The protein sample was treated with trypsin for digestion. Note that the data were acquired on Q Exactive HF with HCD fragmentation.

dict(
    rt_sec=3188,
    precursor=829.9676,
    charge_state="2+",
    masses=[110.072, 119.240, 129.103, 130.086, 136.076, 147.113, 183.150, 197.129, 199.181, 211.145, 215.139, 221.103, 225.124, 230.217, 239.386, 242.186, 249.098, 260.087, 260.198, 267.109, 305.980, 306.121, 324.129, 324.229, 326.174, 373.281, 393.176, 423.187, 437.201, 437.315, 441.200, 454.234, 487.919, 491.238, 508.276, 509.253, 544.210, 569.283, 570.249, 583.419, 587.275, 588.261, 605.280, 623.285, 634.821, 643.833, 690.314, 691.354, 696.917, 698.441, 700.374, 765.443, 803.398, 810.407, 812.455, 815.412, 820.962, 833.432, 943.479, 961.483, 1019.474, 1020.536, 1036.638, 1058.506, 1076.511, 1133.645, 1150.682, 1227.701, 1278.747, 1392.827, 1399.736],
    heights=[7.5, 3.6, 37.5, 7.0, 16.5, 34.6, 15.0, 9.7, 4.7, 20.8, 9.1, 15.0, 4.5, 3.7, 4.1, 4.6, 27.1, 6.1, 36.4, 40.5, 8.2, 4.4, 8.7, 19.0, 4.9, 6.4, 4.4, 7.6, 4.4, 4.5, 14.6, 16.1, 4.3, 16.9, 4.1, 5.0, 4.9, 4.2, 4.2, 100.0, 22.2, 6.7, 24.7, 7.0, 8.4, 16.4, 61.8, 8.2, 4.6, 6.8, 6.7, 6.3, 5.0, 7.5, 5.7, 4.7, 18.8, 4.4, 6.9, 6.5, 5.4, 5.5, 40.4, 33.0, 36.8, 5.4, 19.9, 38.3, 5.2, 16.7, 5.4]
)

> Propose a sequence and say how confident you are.
EHGGKNPLQDPLILK
Match probability: 99%

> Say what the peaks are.
  110.072 imm H
  129.103 y1-H2O
  130.086 y1-NH3
  147.113 y1
  183.150 int. PL-CO
  211.145 int. PL
  242.186 y2-H2O
  249.098 b2-H2O
  260.198 y2
  267.109 b2
  306.121 b3-H2O
  324.129 b3
  324.229 int. PLI
  326.174 int. DPL
  373.281 y3
  437.315 int. PLIL
  454.234 int. PLQD
  491.238 b5-H2O
  509.253 b5
  583.419 y5
  587.275 b11++
  605.280 b6-H2O
  623.285 b6
  634.821 b12-H2O++
  643.833 b12++
  691.354 b13-H2O++
  696.917 y13++
  698.441 y6
  700.374 b13++
  765.443 y14++
  815.412 b8-H2O
  820.962 precursor-H2O++
  833.432 b8
  943.479 b9-H2O
  961.483 b9
  1036.638 y9
  1058.506 b10-H2O
  1076.511 b10
  1133.645 y10-NH3
  1150.682 y10
  1392.827 y13
  1399.736 b13

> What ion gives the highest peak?
The ion observed at m/z 583.419 is y5. It represents the last 5 residues (PLILK), charge 1+.

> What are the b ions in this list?
b2, b3, b5, b6, b8, b9, b10, b11, b12 and b13.